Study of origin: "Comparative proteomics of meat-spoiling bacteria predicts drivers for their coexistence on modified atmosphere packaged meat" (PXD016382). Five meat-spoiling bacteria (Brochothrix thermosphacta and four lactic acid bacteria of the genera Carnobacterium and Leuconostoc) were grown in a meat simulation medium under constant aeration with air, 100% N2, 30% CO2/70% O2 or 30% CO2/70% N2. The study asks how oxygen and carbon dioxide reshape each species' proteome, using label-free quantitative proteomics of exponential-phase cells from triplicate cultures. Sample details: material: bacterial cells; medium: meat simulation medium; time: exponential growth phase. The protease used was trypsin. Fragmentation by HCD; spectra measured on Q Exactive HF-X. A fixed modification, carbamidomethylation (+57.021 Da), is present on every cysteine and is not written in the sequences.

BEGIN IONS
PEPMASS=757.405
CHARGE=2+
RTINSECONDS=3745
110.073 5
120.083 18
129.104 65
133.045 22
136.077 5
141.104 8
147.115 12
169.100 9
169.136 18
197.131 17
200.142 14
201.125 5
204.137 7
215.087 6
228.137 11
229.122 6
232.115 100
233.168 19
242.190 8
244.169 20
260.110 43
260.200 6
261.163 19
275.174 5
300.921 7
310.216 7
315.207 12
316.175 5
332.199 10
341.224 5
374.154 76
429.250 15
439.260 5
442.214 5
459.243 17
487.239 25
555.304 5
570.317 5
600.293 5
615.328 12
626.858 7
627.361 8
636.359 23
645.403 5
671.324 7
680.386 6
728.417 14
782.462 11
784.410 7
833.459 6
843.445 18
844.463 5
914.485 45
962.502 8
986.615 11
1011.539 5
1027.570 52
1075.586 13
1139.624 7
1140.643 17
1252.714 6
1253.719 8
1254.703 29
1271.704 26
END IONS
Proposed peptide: CVNILADLWNAPK [confident, 99%]
PTMs: only the fixed ones
Calculated monoisotopic mass: 1512.7759 Da
Intensity explained: 63%
Cleavages seen: 11 of 12
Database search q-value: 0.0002
From protein: Glutamate decarboxylase (RAK27_01765, A0AAW9K1S3)
Observed mass: 1512.795 Da
Stretches of unproven order: C1-V2
Peak identities: 129.104 [y1-H2O], 133.045 [a1], 141.104 [int(AP-CO)], 147.115 [y1], 169.100 [int(AP)], 200.142 [int(NI-CO)], 201.125 [int(DL-CO)], 228.137 [int(NI)], 229.122 [int(DL)], 232.115 [a2], 244.169 [y2], 260.110 [b2], 315.207 [y3], 341.224 [int(NIL)], 374.154 [b3], 429.250 [y4], 459.243 [a4], 487.239 [b4], 615.328 [y5], 728.417 [y6], 843.445 [y7], 914.485 [y8], 1027.570 [y9], 1254.703 [y11]
Looks chimeric with: KIPVLEVVMDELK [z=2] - 242.190 [b2], 260.200 [y2], 833.459 [y7], 962.502 [y8], 1075.586 [y9], 1271.704 [y11]